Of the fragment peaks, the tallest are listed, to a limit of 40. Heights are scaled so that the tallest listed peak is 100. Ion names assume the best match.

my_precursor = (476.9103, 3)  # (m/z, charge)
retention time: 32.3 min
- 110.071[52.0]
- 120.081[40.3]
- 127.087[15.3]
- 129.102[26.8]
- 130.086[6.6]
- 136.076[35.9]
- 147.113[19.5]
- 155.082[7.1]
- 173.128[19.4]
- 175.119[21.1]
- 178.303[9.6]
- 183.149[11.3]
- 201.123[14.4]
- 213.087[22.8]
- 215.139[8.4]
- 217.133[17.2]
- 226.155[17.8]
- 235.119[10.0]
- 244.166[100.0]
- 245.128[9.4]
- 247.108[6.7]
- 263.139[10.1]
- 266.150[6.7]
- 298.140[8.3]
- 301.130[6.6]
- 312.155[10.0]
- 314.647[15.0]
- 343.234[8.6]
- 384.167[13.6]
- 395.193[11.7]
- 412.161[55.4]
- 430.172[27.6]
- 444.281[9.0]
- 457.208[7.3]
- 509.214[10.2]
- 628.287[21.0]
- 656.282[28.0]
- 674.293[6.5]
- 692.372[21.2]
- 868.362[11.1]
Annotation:
y(1) +K 147.11
y(2) +P 244.17
y(3) +V 343.23
y(4) +T 444.28
b(3) +EYH 430.17
b(5) +PF 674.29
y(1)-H2O 129.10
y(1)-NH3 130.09
y(2)-H2O 226.16
b(3)-H2O 412.16
b(4)-H2O 509.21
b(5)-H2O 656.28
b(7)-H2O 868.36
internal-VT-CO 173.13
internal-VT 201.12
internal-PD 213.09
internal-PF-CO 217.13
internal-HP 235.12
internal-PF 245.13
internal-YH 301.13
internal-PDV 312.16
internal-PFPD 457.21
imm(H) 110.07
imm(F) 120.08
imm(Y) 136.08
What it could be: {"EYHPFPDVTVPK": "confident"}
Chemical formula: C68H97N15O19 | Calculated monoisotopic mass: 1427.7085 Da | Precursor mass error: +0.4 ppm | Explained intensity: 75% | Cleavages seen: 6 of 11 | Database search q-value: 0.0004 | From protein: Uncharacterized protein (O3P69_001534, A0AAW0UY49)

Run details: Organism: Scylla paramamosain. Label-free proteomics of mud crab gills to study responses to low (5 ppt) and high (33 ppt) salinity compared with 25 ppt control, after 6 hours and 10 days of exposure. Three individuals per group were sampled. The digest was prepared with trypsin. Recorded with HCD fragmentation (instrument: Orbitrap Fusion Lumos).